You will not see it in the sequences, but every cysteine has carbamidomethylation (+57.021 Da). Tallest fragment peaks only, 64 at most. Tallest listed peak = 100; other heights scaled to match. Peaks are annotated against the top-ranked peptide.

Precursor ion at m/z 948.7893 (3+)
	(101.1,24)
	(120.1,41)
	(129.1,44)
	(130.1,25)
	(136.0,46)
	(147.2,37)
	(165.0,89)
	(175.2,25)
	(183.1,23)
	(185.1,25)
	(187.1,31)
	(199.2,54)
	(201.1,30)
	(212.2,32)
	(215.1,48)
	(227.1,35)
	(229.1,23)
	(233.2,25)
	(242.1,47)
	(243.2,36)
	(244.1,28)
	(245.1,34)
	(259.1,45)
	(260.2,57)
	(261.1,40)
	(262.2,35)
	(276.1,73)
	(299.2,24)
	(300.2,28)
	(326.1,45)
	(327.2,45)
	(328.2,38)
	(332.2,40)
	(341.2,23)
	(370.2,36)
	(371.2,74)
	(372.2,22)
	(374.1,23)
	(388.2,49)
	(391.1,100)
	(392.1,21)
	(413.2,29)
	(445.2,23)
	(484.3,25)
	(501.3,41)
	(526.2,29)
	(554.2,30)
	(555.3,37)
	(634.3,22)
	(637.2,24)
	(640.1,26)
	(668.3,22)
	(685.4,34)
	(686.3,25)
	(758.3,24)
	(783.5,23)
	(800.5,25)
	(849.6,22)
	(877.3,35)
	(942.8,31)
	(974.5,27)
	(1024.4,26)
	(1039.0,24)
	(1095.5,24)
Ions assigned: {"y1 +K": 147.2, "y2 +L": 260.2, "y3 +Q": 388.2, "y4 +I": 501.3, "y6 +AL": 685.4, "y7 +D": 800.5, "y17(2+)": 974.5, "y18(2+) +E": 1039.0, "y19(2+) +L": 1095.5, "b2 +M[+15.9949]Q": 276.1, "b3 +D": 391.1, "b4 +Y": 554.2, "y1-H2O": 129.1, "y3-H2O": 370.2, "y4-NH3": 484.3, "y7-NH3": 783.5, "b2-NH3": 259.1, "b3-NH3": 374.1, "b5-H2O": 637.2, "a1": 120.1, "a4 or y13(3+)": 526.2, "precursor-H2O(3+)": 942.8, "imm(Y)": 136.0, "b3 isotope": 392.1}
Top candidate: M[+15.9949]QDYTLEGEEGRDMM[+15.9949]LLDALIQLK 55% or M[+15.9949]QDYTLEGEEGRDM[+15.9949]MLLDALIQLK 40%
Localization is not certain.
Observed mass: 2843.346 Da

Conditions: Taxonomy: Salmonella phage SPN3US. Protease for the digest: trypsin. Measured on Orbitrap Fusion Lumos. Fragment tolerance: 0.5 m/z.